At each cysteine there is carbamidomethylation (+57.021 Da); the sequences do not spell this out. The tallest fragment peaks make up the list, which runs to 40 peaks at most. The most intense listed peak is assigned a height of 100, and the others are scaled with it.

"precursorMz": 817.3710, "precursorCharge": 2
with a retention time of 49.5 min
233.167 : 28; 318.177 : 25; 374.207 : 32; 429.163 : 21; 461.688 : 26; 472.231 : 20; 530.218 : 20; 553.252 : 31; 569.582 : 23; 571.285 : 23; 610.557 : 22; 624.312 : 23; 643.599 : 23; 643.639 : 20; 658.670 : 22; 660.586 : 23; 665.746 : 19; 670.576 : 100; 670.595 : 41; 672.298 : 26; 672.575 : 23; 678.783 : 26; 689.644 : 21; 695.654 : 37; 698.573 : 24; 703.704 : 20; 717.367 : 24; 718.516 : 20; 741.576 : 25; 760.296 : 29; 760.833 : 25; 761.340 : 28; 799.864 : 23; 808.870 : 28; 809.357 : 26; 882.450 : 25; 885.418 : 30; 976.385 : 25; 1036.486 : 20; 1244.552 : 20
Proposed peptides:
#1 IFGTDSQFNAYNEK (prob. 90%)
Mods: none; Matched intensity: 23%; Bonds covered: 5 of 13; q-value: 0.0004; Source protein: SC4MOL protein (MSMO1, A6H7G3); Organism: Bos taurus; Order not shown by the fragments: F2-G3, T4-Q7, F8-A10, N12-K14
Ions assigned:
a2: 233.167
b3: 318.177
y4: 553.252
y12-17^2: 678.783
y13^2: 760.833
y13^2 iso1: 761.340
parent-17^2: 808.870
y7: 885.418
b11: 1244.552

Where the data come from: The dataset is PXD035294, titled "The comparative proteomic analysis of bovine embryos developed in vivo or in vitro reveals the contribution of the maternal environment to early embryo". Origin (species): Bos taurus. Proteolysis: trypsin. Data acquired on timsTOF.